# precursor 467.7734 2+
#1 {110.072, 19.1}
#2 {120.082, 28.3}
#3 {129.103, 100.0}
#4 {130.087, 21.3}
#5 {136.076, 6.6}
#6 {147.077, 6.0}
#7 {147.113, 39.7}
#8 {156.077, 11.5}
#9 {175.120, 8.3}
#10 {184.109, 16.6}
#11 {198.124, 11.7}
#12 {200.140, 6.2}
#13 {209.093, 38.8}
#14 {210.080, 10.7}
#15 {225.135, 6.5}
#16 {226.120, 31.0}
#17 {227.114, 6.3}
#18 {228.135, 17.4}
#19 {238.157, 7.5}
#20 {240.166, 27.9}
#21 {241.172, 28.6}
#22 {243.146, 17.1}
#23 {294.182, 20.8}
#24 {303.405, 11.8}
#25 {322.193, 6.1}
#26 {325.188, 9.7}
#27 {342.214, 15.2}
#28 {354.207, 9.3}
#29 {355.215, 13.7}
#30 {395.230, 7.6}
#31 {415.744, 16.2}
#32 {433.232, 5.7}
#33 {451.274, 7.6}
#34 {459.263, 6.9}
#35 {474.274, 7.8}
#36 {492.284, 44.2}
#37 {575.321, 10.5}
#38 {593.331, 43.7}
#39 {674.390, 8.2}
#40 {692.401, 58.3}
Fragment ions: 120.08 [imm(F)] | 129.10 [y1-H2O] | 130.09 [y1-NH3] | 147.11 [y1] | 225.14 [b2-H2O] | 226.12 [b2-NH3] | 243.15 [b2] | 294.18 [y2] | 325.19 [b3-NH3] | 342.21 [b3] | 395.23 [y3] | 459.26 [parent-NH3²⁺] | 474.27 [y4-H2O] | 492.28 [y4] | 575.32 [y5-H2O] | 593.33 [y5] | 674.39 [y6-H2O] | 692.40 [y6]
Interpretation: NKVTPTFK (prob. 0.99)
PTMs: none
Chemical formula: C43H71N11O12
Monoisotopic mass: 933.5284 Da
Matched intensity: 62%
Cleavages seen: 6 of 7
Neutral mass: 933.532 Da
Order not shown by the fragments: N1-K2

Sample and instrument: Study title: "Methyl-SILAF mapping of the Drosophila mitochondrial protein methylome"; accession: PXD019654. Sample origin: Drosophila melanogaster. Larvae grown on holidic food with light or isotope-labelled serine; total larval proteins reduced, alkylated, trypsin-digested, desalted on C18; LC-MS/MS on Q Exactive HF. enzyme=trypsin. Which fragmentation method? HCD.